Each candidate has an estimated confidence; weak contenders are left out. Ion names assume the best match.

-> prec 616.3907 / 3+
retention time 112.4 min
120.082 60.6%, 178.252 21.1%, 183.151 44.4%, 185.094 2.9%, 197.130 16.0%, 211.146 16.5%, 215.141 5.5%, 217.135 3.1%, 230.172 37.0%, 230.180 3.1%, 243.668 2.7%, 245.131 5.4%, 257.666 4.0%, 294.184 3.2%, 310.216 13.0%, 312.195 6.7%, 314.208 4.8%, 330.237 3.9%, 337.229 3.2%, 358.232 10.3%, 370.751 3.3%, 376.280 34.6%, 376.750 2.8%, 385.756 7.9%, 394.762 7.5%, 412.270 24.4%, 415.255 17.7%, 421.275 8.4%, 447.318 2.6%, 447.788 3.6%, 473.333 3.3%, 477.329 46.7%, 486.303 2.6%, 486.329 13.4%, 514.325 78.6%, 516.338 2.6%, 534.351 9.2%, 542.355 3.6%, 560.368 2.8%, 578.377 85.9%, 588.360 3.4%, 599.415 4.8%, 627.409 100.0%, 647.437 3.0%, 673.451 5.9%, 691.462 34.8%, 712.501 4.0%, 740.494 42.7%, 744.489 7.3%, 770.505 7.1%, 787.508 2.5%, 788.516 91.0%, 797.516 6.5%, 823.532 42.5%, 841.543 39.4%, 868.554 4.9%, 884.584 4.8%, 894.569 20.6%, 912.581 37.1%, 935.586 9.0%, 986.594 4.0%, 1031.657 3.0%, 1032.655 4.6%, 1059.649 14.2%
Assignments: y1 376.280, y2 477.329, y3 578.377, y4 691.462, y5 788.516, y5²⁺ 394.762, y6 935.586, b1 358.232, b2 415.255, b3 514.325, b4 627.409, b5 740.494, b6 841.543, b7 912.581, b8 1059.649, y3-H2O 560.368, y4-H2O 673.451, y4-H2O²⁺ 337.229, y5-H2O 770.505, y5-H2O²⁺ 385.756, b6-H2O 823.532, b7-H2O 894.569, a1 330.237, a3 486.329, a4 599.415, a5 712.501, a7 884.584, a8 1031.657, int PL-CO 183.151, int LT-H2O 197.130, int PL 211.146, int LT 215.141, int FP-CO 217.135, int FP 245.131, int PLT-H2O 294.184, int PLT 312.195, imm. F 120.082, cleaved tag 230.172
Best hit: [TMT6plex]-QGVLLTAFPLTTK[TMT6plex] 99%
Elemental formula: C81[13C]8H149N17[15N]2O22; Calculated monoisotopic mass: 1846.1334 Da; Bond coverage: 12 of 12; Protein: PF13835 domain protein (Dhaf_0669, B8FVU8); Position in protein: 98-110; Taxon: Desulfitobacterium hafniense; Neutral mass: 1846.150 Da

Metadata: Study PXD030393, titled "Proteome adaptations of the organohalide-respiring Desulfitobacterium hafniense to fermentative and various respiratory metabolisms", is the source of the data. Sample from Desulfitobacterium hafniense DCB-2. Recorded for this sample: strain: DCB-2; material: cells; extract: OFF-Gel peptide fraction; fraction: 12. Protease for the digest: trypsin. Spectra were recorded on Orbitrap Fusion Lumos using HCD fragmentation.